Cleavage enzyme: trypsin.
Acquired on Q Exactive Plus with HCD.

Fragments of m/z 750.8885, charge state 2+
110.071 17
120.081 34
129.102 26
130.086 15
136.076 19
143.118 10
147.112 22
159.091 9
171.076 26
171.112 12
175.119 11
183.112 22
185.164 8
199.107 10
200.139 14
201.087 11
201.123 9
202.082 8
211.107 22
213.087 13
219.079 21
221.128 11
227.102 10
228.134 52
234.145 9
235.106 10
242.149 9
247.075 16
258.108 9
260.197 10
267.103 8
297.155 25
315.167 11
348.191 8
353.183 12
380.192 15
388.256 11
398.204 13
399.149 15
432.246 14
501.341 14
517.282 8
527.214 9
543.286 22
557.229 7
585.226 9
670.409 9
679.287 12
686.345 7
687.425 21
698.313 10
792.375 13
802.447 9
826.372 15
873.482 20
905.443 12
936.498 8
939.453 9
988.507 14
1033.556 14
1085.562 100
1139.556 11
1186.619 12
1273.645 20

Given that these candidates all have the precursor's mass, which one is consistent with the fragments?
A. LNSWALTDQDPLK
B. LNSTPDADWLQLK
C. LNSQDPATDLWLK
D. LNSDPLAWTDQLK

Answer: B
Totals of matched b and y ions: 6 for A, 14 for B, 6 for C and 7 for D.

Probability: 99%
Explained peaks: {"1085.562": "y_9", "228.134": "b_2", "129.102": "y_1-H2O", "297.155": "b_3-H2O", "147.112": "y_1", "543.286": "y_9++", "211.107": "b_2-NH3", "687.425": "y_5", "1273.645": "y_11", "873.482": "y_7", "130.086": "y_1-NH3", "399.149": "PDAD internal", "501.341": "y_4", "988.507": "y_8", "200.139": "a_2", "213.087": "PD internal", "398.204": "b_4-H2O", "171.112": "TP-CO internal", "1186.619": "y_10", "315.167": "b_3", "388.256": "y_3", "698.313": "PDADWL internal", "199.107": "TP internal", "260.197": "y_2", "802.447": "y_6", "242.149": "LQ internal", "159.091": "imm W", "202.082": "NS internal"}